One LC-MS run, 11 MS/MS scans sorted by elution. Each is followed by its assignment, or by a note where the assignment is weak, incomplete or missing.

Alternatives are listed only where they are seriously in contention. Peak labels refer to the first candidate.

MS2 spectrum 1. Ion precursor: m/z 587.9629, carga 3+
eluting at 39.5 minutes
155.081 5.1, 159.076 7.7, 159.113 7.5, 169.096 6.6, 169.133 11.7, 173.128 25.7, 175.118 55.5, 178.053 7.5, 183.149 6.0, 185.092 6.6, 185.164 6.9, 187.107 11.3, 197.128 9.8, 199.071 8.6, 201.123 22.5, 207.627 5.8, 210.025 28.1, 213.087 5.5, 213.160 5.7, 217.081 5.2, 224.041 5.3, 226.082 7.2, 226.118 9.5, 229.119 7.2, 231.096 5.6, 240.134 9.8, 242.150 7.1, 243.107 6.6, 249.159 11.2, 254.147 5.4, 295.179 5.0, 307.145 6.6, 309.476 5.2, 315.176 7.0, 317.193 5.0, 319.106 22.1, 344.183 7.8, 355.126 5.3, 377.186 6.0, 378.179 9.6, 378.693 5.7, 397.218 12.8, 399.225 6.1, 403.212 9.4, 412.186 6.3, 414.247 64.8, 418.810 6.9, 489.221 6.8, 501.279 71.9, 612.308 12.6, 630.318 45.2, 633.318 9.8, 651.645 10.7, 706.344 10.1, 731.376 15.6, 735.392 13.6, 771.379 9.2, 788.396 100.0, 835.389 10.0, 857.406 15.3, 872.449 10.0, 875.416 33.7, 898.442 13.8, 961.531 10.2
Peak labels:
ion	m/z
y1 +R	175.118
y3 +AA	317.193
y4 +P	414.247
y4++	207.627
y5 +S	501.279
y6 +E	630.318
y7 +T	731.376
y9 +SG	875.416
b3 +C[Carbamidomethyl]GT	319.106
b7	788.396
y4-NH3	397.218
y6-H2O	612.308
y6-NH3++	307.145
y9-H2O	857.406
b7-NH3	771.379
GT internal	159.076
VS-CO internal	159.113
PA internal	169.096
SP internal	185.092
VS internal	187.107
ES-H2O internal	199.071
LD-CO internal	201.123
TE-H2O internal	213.087
ES internal	217.081
LD internal	229.119
TE internal	231.096
PAA internal	240.134
Matches:
1) C[Carbamidomethyl]GTLKLDVSGTESPAAR, probability 0.99
Cleavages seen: 9 of 16
Order not shown by the fragments: C1-T3, L4-D7, S9-G10

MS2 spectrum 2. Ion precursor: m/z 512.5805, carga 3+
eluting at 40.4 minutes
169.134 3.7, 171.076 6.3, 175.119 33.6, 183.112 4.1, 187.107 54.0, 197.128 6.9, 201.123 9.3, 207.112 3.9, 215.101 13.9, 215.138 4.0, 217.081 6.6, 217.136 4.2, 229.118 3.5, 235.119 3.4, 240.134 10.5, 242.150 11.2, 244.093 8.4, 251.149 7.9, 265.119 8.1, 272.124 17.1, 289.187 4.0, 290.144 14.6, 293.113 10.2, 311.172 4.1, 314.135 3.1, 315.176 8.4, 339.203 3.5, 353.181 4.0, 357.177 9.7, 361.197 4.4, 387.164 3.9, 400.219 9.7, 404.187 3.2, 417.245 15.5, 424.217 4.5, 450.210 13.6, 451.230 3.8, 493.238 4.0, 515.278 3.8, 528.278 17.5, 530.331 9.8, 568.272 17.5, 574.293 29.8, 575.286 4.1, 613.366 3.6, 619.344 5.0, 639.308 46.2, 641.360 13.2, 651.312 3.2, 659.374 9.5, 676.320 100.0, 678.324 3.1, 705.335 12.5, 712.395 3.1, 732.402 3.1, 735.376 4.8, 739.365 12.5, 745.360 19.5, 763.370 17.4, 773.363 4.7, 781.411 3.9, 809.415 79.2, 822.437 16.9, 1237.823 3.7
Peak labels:
ion	m/z
y1 +R	175.119
y4 +SMG	450.210
y6 +PE	676.320
y7 +P	773.363
b3 +RFG	361.197
b7	763.370
b7-H2O	745.360
a7	735.376
PES internal	314.135
Matches:
1) RFGISDSPPESMGR, probability 0.90
Cleavages seen: 5 of 13
Order not shown by the fragments: R1-G3, I4-S7, P9-E10, S11-G13
Probable second peptide in the scan: KAEAQLAYELQAAK [z=3] - y3 289.187, b4 400.219, y4 417.245, b5 528.278, y5 530.331, b6 641.360, y6 659.374, b7 712.395, y7 822.437

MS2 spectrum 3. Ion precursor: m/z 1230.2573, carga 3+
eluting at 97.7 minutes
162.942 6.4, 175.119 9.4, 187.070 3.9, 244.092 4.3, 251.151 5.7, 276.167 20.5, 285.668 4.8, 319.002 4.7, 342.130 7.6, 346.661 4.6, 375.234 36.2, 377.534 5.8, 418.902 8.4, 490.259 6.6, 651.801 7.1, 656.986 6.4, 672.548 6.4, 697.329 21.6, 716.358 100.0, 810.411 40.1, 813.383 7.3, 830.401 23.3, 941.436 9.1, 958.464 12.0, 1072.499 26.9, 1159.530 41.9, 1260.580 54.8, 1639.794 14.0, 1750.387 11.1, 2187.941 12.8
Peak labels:
ion	m/z
y1 +R	175.119
y2 +T	276.167
y3 +V	375.234
y4 +D	490.259
y6 +PE	716.358
y7 +N	830.401
y8 +Q	958.464
y9 +N	1072.499
y10 +S	1159.530
y11 +T	1260.580
b7	697.329
b8 +L	810.411
y7-NH3	813.383
y8-NH3	941.436
GE internal	187.070
EN internal	244.092
HL internal	251.151
PED internal	342.130
Matches:
1) LNSASSHLILENVGESDEGVYTITSNQNPEDVTR, probability 0.90
Cleavages seen: 12 of 33
Order not shown by the fragments: L1-H7, I9-I23, P29-E30

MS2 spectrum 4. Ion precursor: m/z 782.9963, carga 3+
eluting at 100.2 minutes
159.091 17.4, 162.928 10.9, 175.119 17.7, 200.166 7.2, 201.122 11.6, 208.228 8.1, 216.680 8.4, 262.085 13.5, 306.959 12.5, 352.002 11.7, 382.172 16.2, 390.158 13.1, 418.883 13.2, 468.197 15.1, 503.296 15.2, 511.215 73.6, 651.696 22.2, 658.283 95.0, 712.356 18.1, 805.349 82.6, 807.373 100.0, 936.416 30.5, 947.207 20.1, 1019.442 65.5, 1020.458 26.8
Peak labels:
ion	m/z
y1 +R	175.119
y5	503.296
y8 +GC[Carbamidomethyl]S	807.373
y9 +E	936.416
b3 +[Acetyl]-TTH	382.172
b4 +E	511.215
b5 +F	658.283
b6 +F	805.349
b8 +VD	1019.442
VT internal	201.122
TC[Carbamidomethyl] internal	262.085
Matches:
1) [Acetyl]-TTHEFFVDMTC[Carbamidomethyl]EGC[Carbamidomethyl]SGAVTR, probability 0.90
Cleavages seen: 9 of 19
Order not shown by the fragments: T1-H3, V7-D8, M9-C11, G13-S15, G16-T19

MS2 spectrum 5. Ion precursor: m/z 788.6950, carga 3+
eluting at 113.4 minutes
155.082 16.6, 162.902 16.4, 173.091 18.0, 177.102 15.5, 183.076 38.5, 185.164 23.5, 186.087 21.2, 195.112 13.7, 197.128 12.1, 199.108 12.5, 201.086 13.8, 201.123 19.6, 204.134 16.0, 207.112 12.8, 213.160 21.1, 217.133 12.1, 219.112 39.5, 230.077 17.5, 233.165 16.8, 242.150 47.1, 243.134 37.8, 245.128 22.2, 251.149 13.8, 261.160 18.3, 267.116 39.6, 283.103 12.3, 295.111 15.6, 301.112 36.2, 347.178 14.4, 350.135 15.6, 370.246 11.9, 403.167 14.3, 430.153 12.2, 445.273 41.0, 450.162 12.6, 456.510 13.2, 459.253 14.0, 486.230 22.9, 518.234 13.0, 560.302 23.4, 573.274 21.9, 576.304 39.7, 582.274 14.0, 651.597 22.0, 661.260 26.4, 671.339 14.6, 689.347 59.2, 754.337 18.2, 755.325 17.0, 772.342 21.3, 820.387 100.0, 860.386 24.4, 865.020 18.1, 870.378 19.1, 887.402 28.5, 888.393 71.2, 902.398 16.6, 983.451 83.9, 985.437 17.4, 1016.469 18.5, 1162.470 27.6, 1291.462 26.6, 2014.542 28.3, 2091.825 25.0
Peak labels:
ion	m/z
y4	445.273
y5 +D	560.302
y6 +E	689.347
y7 +M	820.387
y8 +Y	983.451
b2 +IV	213.160
b7	772.342
y3-H2O	370.246
y6-H2O	671.339
b7-H2O	754.337
b7-NH3	755.325
a2	185.164
DGQ internal	301.112
YAD internal	350.135
EDGQ internal	430.153
Matches:
1) IVNDDQSFYADIYMEDGQIK, probability 0.90
Cleavages seen: 7 of 19
Order not shown by the fragments: I1-V2, N3-S7, F8-I12, G17-K20

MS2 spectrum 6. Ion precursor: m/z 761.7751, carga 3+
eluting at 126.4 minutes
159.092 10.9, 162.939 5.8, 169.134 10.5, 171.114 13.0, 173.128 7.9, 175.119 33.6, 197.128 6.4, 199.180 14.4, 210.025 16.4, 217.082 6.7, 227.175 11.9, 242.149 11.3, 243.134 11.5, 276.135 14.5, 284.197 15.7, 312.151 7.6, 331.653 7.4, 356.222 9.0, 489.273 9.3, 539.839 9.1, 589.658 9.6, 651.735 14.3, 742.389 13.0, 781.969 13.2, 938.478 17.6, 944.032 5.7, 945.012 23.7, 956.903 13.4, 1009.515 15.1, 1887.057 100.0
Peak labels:
ion	m/z
y1 +R	175.119
y15	1887.057
y15++	944.032
b2 +LG	171.114
b3 +I	284.197
b7	742.389
IL-CO internal	199.180
SE internal	217.082
IL internal	227.175
LE internal	243.134
imm. W	159.092
Matches:
1) LGILSEEKVSLLELWELRR, probability 0.90
Cleavages seen: 5 of 18
Order not shown by the fragments: L1-G2, S5-E7, K8-R18

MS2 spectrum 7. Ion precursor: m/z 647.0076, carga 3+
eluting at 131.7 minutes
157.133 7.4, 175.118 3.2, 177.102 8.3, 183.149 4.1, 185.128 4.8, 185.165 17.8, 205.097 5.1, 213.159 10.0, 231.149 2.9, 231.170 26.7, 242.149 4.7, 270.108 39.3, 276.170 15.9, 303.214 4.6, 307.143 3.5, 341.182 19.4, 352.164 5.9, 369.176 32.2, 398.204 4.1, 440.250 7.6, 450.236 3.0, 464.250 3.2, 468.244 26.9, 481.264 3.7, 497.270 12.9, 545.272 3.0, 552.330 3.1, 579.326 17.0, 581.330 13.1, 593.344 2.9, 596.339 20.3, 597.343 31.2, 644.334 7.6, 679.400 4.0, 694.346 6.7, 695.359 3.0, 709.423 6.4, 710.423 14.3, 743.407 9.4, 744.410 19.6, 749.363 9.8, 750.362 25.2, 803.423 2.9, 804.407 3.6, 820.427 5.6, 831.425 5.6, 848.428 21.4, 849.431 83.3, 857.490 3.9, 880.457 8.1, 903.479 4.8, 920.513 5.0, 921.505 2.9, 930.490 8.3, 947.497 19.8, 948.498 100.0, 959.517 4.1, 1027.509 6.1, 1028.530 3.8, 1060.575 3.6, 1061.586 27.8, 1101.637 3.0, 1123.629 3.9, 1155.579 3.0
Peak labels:
ion	m/z
y1 +R	175.118
y2 +K	303.214
y4 +FE	579.326
y5 +D	694.346
y7 +SV	880.457
y8 +F	1027.509
y9 +Q	1155.579
b2 +AL	185.128
a2	157.133
Matches:
1) ALLQMVQQFSVDFEKR, probability 0.90
Cleavages seen: 8 of 15
Order not shown by the fragments: A1-L2, L3-Q7, S10-V11, F13-E14

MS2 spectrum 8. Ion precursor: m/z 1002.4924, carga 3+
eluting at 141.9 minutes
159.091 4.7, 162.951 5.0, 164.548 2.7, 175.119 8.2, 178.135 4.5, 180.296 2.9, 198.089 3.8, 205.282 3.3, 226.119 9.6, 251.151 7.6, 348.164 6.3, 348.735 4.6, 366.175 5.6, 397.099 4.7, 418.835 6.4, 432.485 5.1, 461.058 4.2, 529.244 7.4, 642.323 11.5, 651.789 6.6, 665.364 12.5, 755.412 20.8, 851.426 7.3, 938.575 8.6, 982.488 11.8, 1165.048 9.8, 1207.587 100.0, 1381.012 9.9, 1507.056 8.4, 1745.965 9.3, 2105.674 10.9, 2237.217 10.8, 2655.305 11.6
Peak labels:
ion	m/z
y1 +R	175.119
y3++ +FE	226.119
y5 +TL	665.364
y7 +AD	851.426
y10 +PQM	1207.587
b2 +HL	251.151
b3 +D	366.175
b4 +Y	529.244
b5 +L	642.323
b6 +I	755.412
b3-H2O	348.164
Matches:
1) HLDYLISATNETNVNIPQMADTLFER, probability 0.90
Cleavages seen: 10 of 25
Order not shown by the fragments: H1-L2, S7-I16, P17-M19, A20-D21, T22-L23, F24-E25

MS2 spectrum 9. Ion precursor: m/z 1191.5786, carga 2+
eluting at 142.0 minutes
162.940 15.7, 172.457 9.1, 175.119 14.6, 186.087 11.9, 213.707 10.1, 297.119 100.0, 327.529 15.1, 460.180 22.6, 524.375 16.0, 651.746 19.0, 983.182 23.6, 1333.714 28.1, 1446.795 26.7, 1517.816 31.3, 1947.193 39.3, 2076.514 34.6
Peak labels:
ion	m/z
y1 +R	175.119
y12	1333.714
y13 +I	1446.795
y14 +A	1517.816
b2 +QG	186.087
b3-NH3	297.119
b4-NH3	460.180
Matches:
1) QGQYC[Carbamidomethyl]PMAIEEQVAVIYAGVR, probability 0.90
Cleavages seen: 5 of 20
Order not shown by the fragments: Q1-G2, Q3-M7, E10-V20

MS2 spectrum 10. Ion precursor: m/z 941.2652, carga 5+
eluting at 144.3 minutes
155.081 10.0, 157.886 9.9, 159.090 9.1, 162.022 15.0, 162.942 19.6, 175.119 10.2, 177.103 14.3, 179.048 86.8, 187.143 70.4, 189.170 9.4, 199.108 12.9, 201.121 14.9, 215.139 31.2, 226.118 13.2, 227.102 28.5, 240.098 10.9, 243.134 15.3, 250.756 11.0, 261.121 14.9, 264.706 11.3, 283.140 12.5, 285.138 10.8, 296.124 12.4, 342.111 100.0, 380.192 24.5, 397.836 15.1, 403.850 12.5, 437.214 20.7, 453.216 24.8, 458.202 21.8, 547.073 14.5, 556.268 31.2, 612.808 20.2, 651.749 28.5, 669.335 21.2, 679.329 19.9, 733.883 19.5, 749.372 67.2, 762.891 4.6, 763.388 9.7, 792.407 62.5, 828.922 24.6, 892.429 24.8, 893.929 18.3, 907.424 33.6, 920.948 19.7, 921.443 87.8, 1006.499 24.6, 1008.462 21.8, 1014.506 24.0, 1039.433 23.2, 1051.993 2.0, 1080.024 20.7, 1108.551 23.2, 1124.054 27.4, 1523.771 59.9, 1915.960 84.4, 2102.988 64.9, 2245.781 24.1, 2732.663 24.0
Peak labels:
ion	m/z
y6	792.407
y7 +D	907.424
y8 +V	1006.499
y16	1915.960
y18++ +DQ	1080.024
y39^5	921.443
b6	749.372
b9++ +PHQ	556.268
b10++ +L	612.808
b12++ +LE	733.883
b13 +G	1523.771
b15++ +ME	892.429
b16++ +G	920.948
Matches:
1) VLDFHHPHQLLEGMEGFNLELSDQPESLEQILVDC[Carbamidomethyl]RDTLK, probability 0.90
Cleavages seen: 13 of 39
Order not shown by the fragments: L2-H6, P7-Q9, L11-E12, M14-E15, F17-S22, D23-Q24, P25-L32, C35-K40

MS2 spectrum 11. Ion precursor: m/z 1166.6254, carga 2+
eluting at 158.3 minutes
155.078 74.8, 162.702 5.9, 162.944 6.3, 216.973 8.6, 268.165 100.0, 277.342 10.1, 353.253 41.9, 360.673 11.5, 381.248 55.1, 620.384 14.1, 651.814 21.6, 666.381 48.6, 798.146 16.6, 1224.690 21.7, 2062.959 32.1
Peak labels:
ion	m/z
b3 +PGI	268.165
b4 +L	381.248
b7 +LGD	666.381
a4	353.253
Matches:
1) PGILLGDVFPNFEAETTIGTIK, probability 0.60

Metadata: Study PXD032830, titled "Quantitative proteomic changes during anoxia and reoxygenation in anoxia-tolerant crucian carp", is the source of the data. Digested with trypsin. Acquired on Q Exactive.